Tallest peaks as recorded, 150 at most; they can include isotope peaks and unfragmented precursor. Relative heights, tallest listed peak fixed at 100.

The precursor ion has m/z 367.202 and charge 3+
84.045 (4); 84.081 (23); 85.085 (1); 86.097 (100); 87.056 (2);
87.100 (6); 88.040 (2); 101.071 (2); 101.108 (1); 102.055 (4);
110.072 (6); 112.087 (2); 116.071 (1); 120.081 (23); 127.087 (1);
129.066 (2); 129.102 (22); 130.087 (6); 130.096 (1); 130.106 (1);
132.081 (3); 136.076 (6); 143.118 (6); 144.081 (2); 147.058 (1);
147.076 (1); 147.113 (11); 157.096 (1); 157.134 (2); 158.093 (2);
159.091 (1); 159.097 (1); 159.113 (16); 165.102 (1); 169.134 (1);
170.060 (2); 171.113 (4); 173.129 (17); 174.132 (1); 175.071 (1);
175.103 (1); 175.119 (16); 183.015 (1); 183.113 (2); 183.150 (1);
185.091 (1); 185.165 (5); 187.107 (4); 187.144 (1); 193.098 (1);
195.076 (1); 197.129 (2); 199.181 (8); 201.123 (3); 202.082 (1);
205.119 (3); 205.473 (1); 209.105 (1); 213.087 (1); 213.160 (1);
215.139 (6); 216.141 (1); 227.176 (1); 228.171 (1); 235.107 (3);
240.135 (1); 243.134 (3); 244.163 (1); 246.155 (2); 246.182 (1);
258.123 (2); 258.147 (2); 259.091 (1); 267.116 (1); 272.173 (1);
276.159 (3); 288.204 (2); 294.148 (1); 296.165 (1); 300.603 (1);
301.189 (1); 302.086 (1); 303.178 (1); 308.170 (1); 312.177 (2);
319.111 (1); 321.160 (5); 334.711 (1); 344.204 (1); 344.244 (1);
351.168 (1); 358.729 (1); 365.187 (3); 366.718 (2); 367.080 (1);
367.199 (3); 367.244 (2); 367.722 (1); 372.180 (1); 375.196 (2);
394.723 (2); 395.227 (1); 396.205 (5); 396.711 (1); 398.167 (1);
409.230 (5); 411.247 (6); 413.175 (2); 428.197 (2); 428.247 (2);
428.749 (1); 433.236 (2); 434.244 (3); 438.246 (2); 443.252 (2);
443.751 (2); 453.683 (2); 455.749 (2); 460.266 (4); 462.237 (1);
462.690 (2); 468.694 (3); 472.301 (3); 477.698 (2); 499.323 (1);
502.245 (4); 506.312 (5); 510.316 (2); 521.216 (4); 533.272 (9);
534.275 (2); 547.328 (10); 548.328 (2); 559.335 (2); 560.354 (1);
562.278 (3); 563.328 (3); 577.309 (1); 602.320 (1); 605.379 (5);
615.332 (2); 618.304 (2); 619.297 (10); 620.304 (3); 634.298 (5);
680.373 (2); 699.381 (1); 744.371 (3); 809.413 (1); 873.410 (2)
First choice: LLEEIHAM(+15.99)K
Match confidence: 0.99
Monoisotopic mass: 1098.5743 Da
Bond coverage: 7 of 8
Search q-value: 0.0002
Protein: Serum response factor-binding protein 1 (SRFBP1, Q8NEF9)
Position in protein: 58-66
Protein's organism: Homo sapiens
Precursor neutral mass: 1098.584 Da
Residues whose order the peaks leave open: none
Identified fragments:
147.11 → y1
294.15 → y2
365.19 → y3
502.25 → y4
615.33 → y5
308.17 → y5 2+
744.37 → y6
873.41 → y7
227.18 → b2
129.10 → y1-H2O
130.09 → y1-NH3
301.19 → y3-CH4SO
438.25 → y4-CH4SO
680.37 → y6-CH4SO
809.41 → y7-CH4SO
394.72 → b7-H2O 2+
199.18 → a2
367.20 → precursor 3+
372.18 → internal LEE
84.05 → imm(E-H2O)
84.08 → imm(K-NH3)
86.10 → imm(L/I)
101.11 → imm(K)
102.06 → imm(E)
110.07 → imm(H)
85.09 → imm(K-NH3) M+1
87.10 → imm(L/I) M+1
130.11 → y1-H2O M+1
395.23 → b7-H2O 2+ M+1

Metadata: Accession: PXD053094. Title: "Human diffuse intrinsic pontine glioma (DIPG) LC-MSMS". The sample was taken from Homo sapiens. Whole-cell lysates of DIPG cells immunoprecipitated with anti-Flag affinity gel, eluates run on SDS-PAGE, Coomassie-stained bands excised, in-gel digested and analysed by LC-MS/MS on a Q Exactive HF; database search against human UniProt at 1% FDR. Recorded for this sample: material: anti-Flag immunoprecipitate from whole-cell lysate; extract: Flag affinity pull-down, SDS-PAGE gel bands. Digestion: trypsin. Setup: Q Exactive HF, HCD.